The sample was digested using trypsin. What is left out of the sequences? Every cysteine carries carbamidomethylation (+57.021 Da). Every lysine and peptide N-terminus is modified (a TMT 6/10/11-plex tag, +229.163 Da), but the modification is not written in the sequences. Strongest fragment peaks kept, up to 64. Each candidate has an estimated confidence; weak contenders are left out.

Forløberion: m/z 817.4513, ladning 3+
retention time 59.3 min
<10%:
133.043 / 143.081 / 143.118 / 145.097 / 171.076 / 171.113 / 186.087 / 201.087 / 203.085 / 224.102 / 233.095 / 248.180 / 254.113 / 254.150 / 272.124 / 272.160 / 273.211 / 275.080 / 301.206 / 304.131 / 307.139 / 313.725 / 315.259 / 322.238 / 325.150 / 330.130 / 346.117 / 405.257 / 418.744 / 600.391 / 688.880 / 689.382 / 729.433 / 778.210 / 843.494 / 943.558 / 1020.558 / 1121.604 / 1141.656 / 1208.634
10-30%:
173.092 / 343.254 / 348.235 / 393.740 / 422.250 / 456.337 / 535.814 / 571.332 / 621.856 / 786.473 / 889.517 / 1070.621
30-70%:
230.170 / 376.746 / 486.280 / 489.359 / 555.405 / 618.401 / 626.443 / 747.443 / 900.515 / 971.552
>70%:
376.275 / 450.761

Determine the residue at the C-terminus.
Lysine, i.e. K.

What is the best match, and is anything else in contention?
{"IIVACGGAVATSTMAAEEIK": 0.99}

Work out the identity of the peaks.
imm. C(cam): 133.043
int(AA): 143.081
int(VA-CO): 143.118
int(AT-CO): 145.097
int(VA): 171.113
int(AT): 173.092
int(GGA): 186.087
int(AE): 201.087
int(MA): 203.085
tag ion: 230.170
int(TM): 233.095
int(AAE-H2O): 254.113
int(VAT-H2O): 254.150
int(AAE): 272.124
int(VAT): 272.160
int(CGG): 275.080
int(TMA): 304.131
a1: 315.259
int(AEE): 330.130
b1: 343.254
int(ACGG): 346.117
y1: 376.275
b2: 456.337
y2: 489.359
b3: 555.405
y3-H2O: 600.391
y3: 618.401
b4: 626.443
y4-H2O: 729.433
y4: 747.443
b5: 786.473
b6: 843.494
y6: 889.517
b7: 900.515
a8: 943.558
b8: 971.552
y7: 1020.558
b9: 1070.621
y8: 1121.604
b10: 1141.656
y9: 1208.634

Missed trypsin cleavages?
Zero missed sites.

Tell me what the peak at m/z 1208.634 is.
The ion y9 accounts for m/z 1208.634: the last 9 residues (STMAAEEIK), charge 1+.

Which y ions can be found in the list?
y1, y2, y3, y4, y6, y7, y8 and y9.

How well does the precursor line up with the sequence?
Since the calculated m/z is 817.4515, the error works out to -0.2 ppm.